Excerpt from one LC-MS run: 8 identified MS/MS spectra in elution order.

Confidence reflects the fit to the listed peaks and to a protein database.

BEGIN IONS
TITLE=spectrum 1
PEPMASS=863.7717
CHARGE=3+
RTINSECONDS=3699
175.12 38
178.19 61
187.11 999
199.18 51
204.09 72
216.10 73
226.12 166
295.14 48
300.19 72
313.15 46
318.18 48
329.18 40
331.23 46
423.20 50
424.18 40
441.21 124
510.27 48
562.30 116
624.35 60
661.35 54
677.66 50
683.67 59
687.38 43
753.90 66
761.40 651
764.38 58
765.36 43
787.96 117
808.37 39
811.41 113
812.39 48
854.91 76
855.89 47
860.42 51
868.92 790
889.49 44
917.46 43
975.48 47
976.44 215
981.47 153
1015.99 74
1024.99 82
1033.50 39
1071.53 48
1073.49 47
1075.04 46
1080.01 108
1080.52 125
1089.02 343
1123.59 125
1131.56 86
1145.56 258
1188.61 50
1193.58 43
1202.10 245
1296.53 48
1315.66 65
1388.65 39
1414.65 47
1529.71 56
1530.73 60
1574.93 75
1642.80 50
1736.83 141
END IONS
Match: GLARPEHPPPAPTGQDDPQSQLLPA (prob. 99%)
Chemical formula: C113H177N33O37
Protein: Endosomal/lysosomal proton channel TMEM175 (TMEM175, Q9BSA9)
Marked peaks: y2 at 187.11, int(QS) at 216.10, int(PQ) at 226.12, int(PQS-H2O) at 295.14, y3 at 300.19, int(PQS) at 313.15, int(SQL) at 329.18, int(PQSQ) at 441.21, b11++ at 562.30, b6 at 624.35, b13++ at 661.35, b15++ at 753.90, b7 at 761.40, b16++ at 811.41, b17++ at 868.92, b18++ at 917.46, b19++ at 981.47, b20-H2O++ at 1015.99, b20++ at 1024.99, b21-H2O++ at 1080.01, b21++ at 1089.02, b11 at 1123.59, b22++ at 1145.56, y11-H2O at 1193.58, b23++ at 1202.10, b17 at 1736.83

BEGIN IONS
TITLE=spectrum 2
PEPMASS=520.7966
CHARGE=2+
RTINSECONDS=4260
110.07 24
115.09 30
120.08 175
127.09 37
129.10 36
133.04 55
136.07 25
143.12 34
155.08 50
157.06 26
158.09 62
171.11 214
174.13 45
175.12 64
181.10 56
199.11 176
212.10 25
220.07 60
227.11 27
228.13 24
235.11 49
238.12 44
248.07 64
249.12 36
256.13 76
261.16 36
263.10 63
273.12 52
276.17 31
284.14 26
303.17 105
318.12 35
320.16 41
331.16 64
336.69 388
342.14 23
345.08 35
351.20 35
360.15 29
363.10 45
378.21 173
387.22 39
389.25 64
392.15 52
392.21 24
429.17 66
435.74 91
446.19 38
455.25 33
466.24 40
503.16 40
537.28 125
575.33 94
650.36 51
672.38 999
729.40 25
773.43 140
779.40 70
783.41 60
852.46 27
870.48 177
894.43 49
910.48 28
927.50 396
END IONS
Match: IGPTPWLTR (prob. 99%)
Chemical formula: C49H77N13O12
Protein: Retinol dehydrogenase 5 (RDH5, Q92781)
Marked peaks: int(GP-CO) at 127.09, a2 at 143.12, int(GP) at 155.08, y1-NH3 at 158.09, b2 at 171.11, y1 at 175.12, int(PT-H2O) at 181.10, int(PT) at 199.11, int(GPT-H2O) at 238.12, int(GPT) at 256.13, y2 at 276.17, int(PW) at 284.14, y5++ at 336.69, b4-H2O at 351.20, y6-H2O++ at 378.21, y6++ at 387.22, y3 at 389.25, y7++ at 435.74, y8-H2O++ at 455.25, y4 at 575.33, y5 at 672.38, y6 at 773.43, y7-H2O at 852.46, y7 at 870.48, y8-NH3 at 910.48, y8 at 927.50

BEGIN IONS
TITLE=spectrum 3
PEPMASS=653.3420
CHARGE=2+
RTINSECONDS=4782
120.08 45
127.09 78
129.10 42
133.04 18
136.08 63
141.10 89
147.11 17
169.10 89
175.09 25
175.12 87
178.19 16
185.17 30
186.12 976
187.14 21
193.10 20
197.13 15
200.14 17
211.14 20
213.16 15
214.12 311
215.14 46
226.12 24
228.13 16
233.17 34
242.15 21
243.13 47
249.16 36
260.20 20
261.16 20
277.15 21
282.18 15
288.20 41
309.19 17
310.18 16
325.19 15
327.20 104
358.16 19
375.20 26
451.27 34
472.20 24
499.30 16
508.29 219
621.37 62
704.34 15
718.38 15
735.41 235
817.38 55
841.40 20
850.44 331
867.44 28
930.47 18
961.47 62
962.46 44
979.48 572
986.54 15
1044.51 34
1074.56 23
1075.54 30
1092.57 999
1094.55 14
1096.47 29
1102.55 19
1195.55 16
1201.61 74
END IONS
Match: NVLEDNIGYLR (prob. 99%)
Chemical formula: C57H92N16O19
Protein: Retinol-binding protein 3 (RBP3, P10745)
Marked peaks: imm Y at 136.08, y1 at 175.12, int(VL-CO) at 185.17, a2 at 186.12, int(NI-CO) at 200.14, int(VL) at 213.16, b2 at 214.12, int(LE-CO) at 215.14, int(NI) at 228.13, int(LE) at 243.13, int(YL-CO) at 249.16, int(YL) at 277.15, y2 at 288.20, b3-H2O at 309.19, b3-NH3 at 310.18, b3 at 327.20, int(LED) at 358.16, y3 at 451.27, int(LEDN) at 472.20, y4 at 508.29, y5 at 621.37, y6-NH3 at 718.38, y6 at 735.41, y7 at 850.44, y8-H2O at 961.47, y8-NH3 at 962.46, y8 at 979.48, y9-H2O at 1074.56, y9-NH3 at 1075.54, y9 at 1092.57

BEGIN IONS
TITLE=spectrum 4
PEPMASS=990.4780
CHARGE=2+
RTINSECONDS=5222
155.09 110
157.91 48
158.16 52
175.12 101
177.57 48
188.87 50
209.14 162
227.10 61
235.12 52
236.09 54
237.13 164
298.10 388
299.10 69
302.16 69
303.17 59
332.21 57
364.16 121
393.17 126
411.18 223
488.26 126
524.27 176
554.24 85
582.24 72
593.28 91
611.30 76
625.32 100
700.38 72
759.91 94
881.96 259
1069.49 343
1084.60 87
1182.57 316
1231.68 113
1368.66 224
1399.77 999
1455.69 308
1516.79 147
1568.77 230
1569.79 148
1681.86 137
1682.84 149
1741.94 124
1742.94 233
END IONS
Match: HC(+57.02)ILSWLGNC(+57.02)LHANAGR at M+1 (prob. 99%)
Chemical formula: C84H131N29O23S2
Protein: Ubiquitin conjugation factor E4 A (UBE4A, Q14139)
Marked peaks: y1 at 175.12, b2 at 298.10, b3-H2O at 393.17, b3 at 411.18, y5 at 488.26, b4 at 524.27, b5-H2O at 593.28, b5 at 611.30, y6 at 625.32, y10 at 1069.49, y11 at 1182.57, y12 at 1368.66, y13 at 1455.69, y14 at 1568.77, y15 at 1681.86

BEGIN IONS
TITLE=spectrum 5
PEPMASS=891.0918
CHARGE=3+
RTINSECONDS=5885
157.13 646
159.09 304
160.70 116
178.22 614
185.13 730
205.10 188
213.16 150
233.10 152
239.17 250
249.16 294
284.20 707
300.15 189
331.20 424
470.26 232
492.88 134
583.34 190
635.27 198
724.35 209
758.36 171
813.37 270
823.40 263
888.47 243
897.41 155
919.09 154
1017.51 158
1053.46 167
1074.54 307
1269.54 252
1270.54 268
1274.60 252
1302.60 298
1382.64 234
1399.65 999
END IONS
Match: ALVIGEVTSGGC(+57.02)QPPQTYHVDDTNL (prob. 90%)
Chemical formula: C114H179N31O41S
Protein: Retinol-binding protein 3 (RBP3, P10745)
Marked peaks: a2 at 157.13, b2 at 185.13, int(LV) at 213.16, b3 at 284.20, int(IGE) at 300.15, b6 at 583.34, y7 at 813.37, y11 at 1302.60, y12 at 1399.65

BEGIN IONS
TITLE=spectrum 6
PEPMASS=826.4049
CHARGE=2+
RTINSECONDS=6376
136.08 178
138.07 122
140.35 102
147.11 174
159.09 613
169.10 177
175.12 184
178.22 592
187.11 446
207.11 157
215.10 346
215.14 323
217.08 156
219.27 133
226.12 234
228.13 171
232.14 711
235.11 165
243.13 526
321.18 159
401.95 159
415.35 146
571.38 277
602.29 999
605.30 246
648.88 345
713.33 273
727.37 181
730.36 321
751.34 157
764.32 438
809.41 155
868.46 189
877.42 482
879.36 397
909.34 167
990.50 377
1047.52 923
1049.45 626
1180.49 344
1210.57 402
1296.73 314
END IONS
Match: DVLNYGLFQPASN(+0.98)GR (prob. 98%)
Chemical formula: C73H110N20O24
Protein: SH3 and multiple ankyrin repeat domains protein 2 (SHANK2, Q9UPX8)
Marked peaks: imm Y at 136.08, int(PA) at 169.10, y1 at 175.12, a2 at 187.11, b2 at 215.10, int(QP) at 226.12, int(LN) at 228.13, y2 at 232.14, y6 at 602.29, b5 at 605.30, y7-NH3 at 713.33, y7 at 730.36, y8 at 877.42, y9 at 990.50, y10 at 1047.52, y11 at 1210.57

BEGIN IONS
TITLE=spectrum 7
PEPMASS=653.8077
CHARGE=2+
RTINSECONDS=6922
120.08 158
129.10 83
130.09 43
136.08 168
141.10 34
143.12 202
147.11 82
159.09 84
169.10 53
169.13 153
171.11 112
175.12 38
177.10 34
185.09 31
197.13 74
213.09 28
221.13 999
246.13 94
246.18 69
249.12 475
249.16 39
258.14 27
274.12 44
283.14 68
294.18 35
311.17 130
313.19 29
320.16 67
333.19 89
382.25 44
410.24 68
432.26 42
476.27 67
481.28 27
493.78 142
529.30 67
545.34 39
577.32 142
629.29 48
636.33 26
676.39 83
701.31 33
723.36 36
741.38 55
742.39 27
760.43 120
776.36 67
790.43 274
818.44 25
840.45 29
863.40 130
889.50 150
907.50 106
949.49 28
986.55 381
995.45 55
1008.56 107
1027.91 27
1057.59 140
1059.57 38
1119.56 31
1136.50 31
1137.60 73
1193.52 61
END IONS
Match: LGSWSFGDYFK (prob. 95%)
Chemical formula: C64H83N13O17
Protein: Alanine--tRNA ligase, cytoplasmic (AARS1, P49588)
Marked peaks: imm F at 120.08, y1-H2O at 129.10, y1-NH3 at 130.09, imm Y at 136.08, a2 at 143.12, y1 at 147.11, imm W at 159.09, b2 at 171.11, b3 at 258.14, y2 at 294.18, y5 at 629.29, y6 at 776.36, y7 at 863.40, y9 at 1136.50, y10 at 1193.52

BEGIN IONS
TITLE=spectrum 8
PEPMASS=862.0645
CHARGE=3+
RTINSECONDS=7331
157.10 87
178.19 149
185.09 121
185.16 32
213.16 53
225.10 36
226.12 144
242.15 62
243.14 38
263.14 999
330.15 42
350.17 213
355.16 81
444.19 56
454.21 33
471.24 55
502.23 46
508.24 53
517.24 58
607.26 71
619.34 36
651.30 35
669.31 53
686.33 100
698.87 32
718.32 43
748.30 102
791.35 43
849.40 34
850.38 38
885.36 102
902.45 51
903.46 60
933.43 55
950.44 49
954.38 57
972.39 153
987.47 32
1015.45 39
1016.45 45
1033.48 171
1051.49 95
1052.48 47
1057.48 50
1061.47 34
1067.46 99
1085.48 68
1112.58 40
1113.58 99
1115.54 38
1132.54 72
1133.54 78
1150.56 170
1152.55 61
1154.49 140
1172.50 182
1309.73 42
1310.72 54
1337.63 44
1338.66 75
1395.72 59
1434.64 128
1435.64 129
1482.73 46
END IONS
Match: KNPMTNYTTVPQEFMDHSISPF (prob. 99%)
Chemical formula: C115H170N28O36S2
Protein: Sulfotransferase 1A1 (SULT1A1, P50225)
Marked peaks: int(SP-CO) at 157.10, int(SP) at 185.09, int(HS) at 225.10, b2-NH3 at 226.12, b2 at 243.14, y2 at 263.14, y3 at 350.17, int(PQE) at 355.16, int(NPMT) at 444.19, b4-NH3 at 454.21, b4 at 471.24, int(PQEF) at 502.23, b9-H2O++ at 517.24, int(PMTNY) at 607.26, b6-NH3 at 669.31, b6 at 686.33, int(PQEFMD) at 748.30, b7 at 849.40, y8 at 933.43, b8 at 950.44, b9-H2O at 1033.48, b9 at 1051.49, b18-H2O++ at 1052.48, y18++ at 1057.48, b18++ at 1061.47, b10-H2O at 1132.54, b10-NH3 at 1133.54, b10 at 1150.56, y12 at 1434.64, y12 iso1 at 1435.64

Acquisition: Biological source: Homo sapiens. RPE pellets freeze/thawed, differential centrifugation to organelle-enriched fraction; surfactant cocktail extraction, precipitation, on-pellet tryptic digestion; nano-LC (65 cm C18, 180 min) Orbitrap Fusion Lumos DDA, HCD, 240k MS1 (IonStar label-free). Experimental condition: material: retinal pigment epithelium, organelle-enriched fraction; clinical group: early AMD (Minnesota Grading System stage 2). The sample was digested using trypsin. For these measurements the instrument was Orbitrap Fusion Lumos.